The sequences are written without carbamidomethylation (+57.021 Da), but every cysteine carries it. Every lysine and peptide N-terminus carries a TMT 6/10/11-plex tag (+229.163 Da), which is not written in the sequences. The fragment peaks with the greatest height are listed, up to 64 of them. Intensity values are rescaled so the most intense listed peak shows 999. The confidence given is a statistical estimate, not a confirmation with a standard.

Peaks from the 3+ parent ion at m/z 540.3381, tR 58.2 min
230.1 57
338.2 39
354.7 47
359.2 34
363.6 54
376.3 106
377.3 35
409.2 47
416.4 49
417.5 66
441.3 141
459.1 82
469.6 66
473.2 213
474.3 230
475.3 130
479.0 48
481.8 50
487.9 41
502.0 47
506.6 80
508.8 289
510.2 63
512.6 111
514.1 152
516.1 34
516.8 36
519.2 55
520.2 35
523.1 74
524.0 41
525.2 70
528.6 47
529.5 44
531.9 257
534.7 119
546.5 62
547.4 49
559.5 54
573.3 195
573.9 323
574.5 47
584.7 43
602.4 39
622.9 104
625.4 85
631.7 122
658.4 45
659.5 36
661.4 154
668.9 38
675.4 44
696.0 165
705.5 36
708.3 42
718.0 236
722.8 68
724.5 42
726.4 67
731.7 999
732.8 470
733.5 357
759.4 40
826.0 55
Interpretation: EDKLEAVK, toss-up; else EDKITTPK, toss-up
Neutral mass: 1617.992 Da
Explained peaks under the best match: [(376.3, "y1"), (377.3, "y1 isotope"), (473.2, "b4(2+)"), (474.3, "b2"), (534.7, "p-H2O(3+)"), (546.5, "y3"), (573.9, "y6(2+)"), (675.4, "y4")]

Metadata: Organism: Homo sapiens. Digest: trypsin. Instrument: Orbitrap Fusion Lumos, CID. Fragment m/z values are accurate only to about 0.5.